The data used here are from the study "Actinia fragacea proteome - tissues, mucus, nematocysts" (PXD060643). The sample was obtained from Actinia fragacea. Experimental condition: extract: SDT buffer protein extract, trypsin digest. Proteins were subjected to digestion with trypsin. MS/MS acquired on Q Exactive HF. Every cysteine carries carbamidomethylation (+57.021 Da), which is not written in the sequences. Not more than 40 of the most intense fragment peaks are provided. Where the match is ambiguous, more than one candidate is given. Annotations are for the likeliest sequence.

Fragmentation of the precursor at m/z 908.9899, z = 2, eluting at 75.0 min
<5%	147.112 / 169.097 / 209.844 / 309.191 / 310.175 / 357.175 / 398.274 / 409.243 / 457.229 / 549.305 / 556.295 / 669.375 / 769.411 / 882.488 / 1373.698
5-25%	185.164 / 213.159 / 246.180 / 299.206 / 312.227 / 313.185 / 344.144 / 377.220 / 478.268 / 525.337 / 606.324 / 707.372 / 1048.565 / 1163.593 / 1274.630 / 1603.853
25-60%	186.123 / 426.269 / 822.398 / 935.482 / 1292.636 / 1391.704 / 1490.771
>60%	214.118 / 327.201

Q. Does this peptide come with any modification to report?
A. No modifications to list.

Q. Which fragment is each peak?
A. 147.112 y1 | 246.180 y2 | 377.220 y3 | 478.268 y4 | 549.305 y5 | 606.324 y6 | 707.372 y7 | 822.398 y8 | 935.482 y9 | 1048.565 y10 | 1163.593 y11 | 1292.636 y12 | 1391.704 y13 | 1490.771 y14 | 1603.853 y15 | 214.118 b2 | 327.201 b3 | 426.269 b4 | 525.337 b5 | 769.411 b7 | 882.488 b8 | 1274.630 y12-H2O | 1373.698 y13-H2O | 309.191 b3-H2O | 310.175 b3-NH3 | 409.243 b4-NH3 | 186.123 a2 | 299.206 a3 | 398.274 a4 | 185.164 int(VL-CO) | 213.159 int(VL) | 312.227 int(VLV) | 344.144 int(VED) | 457.229 int(VEDI)

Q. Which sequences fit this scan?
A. {"NVLVVEDIIDTGATMVK": "99%"}

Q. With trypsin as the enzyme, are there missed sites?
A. None present.